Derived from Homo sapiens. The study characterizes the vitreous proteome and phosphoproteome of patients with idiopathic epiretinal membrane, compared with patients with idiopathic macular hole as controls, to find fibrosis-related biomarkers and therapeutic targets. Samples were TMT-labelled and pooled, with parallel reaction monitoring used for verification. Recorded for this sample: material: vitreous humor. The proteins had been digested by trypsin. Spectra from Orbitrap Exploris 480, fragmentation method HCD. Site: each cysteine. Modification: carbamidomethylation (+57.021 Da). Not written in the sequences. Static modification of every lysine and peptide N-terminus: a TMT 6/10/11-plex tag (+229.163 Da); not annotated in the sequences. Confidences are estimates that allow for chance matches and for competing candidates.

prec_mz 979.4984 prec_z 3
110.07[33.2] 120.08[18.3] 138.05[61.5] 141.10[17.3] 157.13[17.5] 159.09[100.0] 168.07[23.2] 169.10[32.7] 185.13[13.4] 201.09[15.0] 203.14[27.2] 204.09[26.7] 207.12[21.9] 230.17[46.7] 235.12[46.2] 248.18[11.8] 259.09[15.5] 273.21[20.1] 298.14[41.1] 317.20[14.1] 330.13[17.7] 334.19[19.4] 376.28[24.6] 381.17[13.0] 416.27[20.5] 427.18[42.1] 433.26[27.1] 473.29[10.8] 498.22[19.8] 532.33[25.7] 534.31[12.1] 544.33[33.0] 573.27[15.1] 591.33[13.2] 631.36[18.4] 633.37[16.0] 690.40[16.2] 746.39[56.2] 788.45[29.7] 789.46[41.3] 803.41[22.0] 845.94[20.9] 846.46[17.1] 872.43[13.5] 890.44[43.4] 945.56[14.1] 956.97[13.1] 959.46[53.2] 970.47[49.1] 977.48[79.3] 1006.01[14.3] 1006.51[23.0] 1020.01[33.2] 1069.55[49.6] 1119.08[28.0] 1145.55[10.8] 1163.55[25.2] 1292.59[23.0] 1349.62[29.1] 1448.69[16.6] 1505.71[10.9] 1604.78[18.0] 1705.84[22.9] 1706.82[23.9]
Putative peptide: SVGASDGSSWEGVGVTPHVVVPAEEALA [confident]
Elemental formula: C126[13C]4H203N32[15N]O44
Matched intensity: 72%
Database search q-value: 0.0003
Protein: Retinol-binding protein 3 (RBP3, P10745)
Neutral mass: 2935.473 Da
Order not fixed by the main ion series: P17-H18, P22-A26, L27-A28
Assignments:
110.07[33.2][immonium H] 120.08[18.3][none] 138.05[61.5][none] 141.10[17.3][internal PA-CO] 157.13[17.5][none] 159.09[100.0][immonium W] 168.07[23.2][none] 169.10[32.7][internal PA] 185.13[13.4][y2-H2O] 201.09[15.0][internal AE] 203.14[27.2][y2] 204.09[26.7][none] 207.12[21.9][internal PH-CO] 230.17[46.7][intact tag] 235.12[46.2][internal PH] 248.18[11.8][none] 259.09[15.5][internal EE] 273.21[20.1][none] 298.14[41.1][internal PAE] 317.20[14.1][b1] 330.13[17.7][internal AEE] 334.19[19.4][internal PHV] 376.28[24.6][none] 381.17[13.0][none] 416.27[20.5][b2] 427.18[42.1][internal PAEE] 433.26[27.1][internal PHVV] 473.29[10.8][b3] 498.22[19.8][internal PAEEA] 532.33[25.7][internal PHVVV] 534.31[12.1][none] 544.33[33.0][b4] 573.27[15.1][none] 591.33[13.2][none] 631.36[18.4][b5] 633.37[16.0][none] 690.40[16.2][none] 746.39[56.2][b6] 788.45[29.7][none] 789.46[41.3][none] 803.41[22.0][b7] 845.94[20.9][none] 846.46[17.1][none] 872.43[13.5][b8-H2O] 890.44[43.4][b8] 945.56[14.1][none] 956.97[13.1][none] 959.46[53.2][b9-H2O] 970.47[49.1][b18++] 977.48[79.3][b9] 1006.01[14.3][none] 1006.51[23.0][none] 1020.01[33.2][b19++] 1069.55[49.6][b20++] 1119.08[28.0][b21++] 1145.55[10.8][b10-H2O] 1163.55[25.2][b10] 1292.59[23.0][b11] 1349.62[29.1][b12] 1448.69[16.6][b13] 1505.71[10.9][b14] 1604.78[18.0][b15] 1705.84[22.9][b16] 1706.82[23.9][none]